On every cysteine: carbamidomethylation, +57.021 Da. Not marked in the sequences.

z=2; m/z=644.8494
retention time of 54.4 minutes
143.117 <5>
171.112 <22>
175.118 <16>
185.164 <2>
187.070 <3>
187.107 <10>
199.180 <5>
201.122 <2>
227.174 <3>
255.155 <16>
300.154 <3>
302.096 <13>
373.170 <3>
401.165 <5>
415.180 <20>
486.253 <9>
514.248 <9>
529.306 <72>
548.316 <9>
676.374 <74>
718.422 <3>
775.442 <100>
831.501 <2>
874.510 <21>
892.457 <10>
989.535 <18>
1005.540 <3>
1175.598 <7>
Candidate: LGQ(+0.98)DVVFPGVTR
Match probability: 0.99
PTMs: deamidation on Q3 | Theoretical neutral mass: 1287.6823 Da | Cleavages seen: 8 of 11 | Measured neutral mass: 1287.684 Da | Stretches of unproven order: P8-T11
Labelled peaks:
| m/z | ion |
|---|---|
| 175.118 | y1 |
| 529.306 | y5 |
| 676.374 | y6 |
| 775.442 | y7 |
| 874.510 | y8 |
| 989.535 | y9 |
| 1175.598 | y11 |
| 171.112 | b2 |
| 300.154 | b3 |
| 415.180 | b4 |
| 514.248 | b5 |
| 143.117 | a2 |
| 486.253 | a5 |
| 187.070 | int GQ(+0.98) |
| 201.122 | int VT |
| 302.096 | int GQ(+0.98)D |
| 401.165 | int GQ(+0.98)DV |

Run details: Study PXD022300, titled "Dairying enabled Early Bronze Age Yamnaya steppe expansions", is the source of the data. Experimental condition: organism: Homo sapiens; material: dental calculus (ancient). Proteolysis: trypsin. Mass spectrometer: Q Exactive HF.